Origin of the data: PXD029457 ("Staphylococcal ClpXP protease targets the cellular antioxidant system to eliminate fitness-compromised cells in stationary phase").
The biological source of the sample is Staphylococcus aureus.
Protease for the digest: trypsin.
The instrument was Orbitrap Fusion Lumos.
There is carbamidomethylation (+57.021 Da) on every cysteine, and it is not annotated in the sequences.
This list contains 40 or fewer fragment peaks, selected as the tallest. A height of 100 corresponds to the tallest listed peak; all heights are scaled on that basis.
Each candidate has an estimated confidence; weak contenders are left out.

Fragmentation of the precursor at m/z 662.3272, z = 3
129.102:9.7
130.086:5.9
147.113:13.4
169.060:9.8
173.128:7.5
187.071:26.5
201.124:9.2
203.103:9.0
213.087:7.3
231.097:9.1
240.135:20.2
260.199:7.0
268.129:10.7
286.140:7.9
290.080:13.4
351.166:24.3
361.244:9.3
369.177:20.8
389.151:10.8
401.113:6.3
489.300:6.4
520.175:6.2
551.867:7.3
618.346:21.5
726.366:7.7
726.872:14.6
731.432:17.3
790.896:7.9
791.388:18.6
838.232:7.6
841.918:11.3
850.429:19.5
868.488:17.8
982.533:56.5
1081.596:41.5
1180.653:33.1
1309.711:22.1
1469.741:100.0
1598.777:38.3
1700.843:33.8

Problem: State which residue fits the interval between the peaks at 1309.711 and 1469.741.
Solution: The residue matching the gap of 160.030 is cysteine (C) with carbamidomethylation, residue mass 160.031.

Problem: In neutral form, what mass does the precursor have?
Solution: 1983.960 Da, the result of (m/z minus 1.00728) times 3.

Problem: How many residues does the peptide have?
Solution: Residue count: 17.

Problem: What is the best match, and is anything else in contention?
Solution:
#1 EGVTECEVVNHIEQTIK	firm

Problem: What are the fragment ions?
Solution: y(1)-H2O = 129.102, y(1)-NH3 = 130.086, y(1) = 147.113, b(2)-H2O = 169.060, internal VT-CO = 173.128, b(2) = 187.071, internal VT = 201.124, internal TE-CO = 203.103, internal TE-H2O = 213.087, internal TE = 231.097, y(2) = 260.199, b(3)-H2O = 268.129, b(3) = 286.140, internal EC = 290.080, y(3) = 361.244, b(4)-H2O = 369.177, internal CEV = 389.151, y(4) = 489.300, y(5) = 618.346, y(12)-H2O^2 = 726.366, y(12)-NH3^2 = 726.872, y(6) = 731.432, y(13)-H2O^2 = 790.896, y(13)-NH3^2 = 791.388, y(14)-NH3^2 = 841.918, y(14)^2 = 850.429, y(7) = 868.488, y(8) = 982.533, y(9) = 1081.596, y(10) = 1180.653, y(11) = 1309.711, y(12) = 1469.741, y(13) = 1598.777

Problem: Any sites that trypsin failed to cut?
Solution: No, none.

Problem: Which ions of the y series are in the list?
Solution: y1, y2, y3, y4, y5, y6, y7, y8, y9, y10, y11, y12, y13 and y14.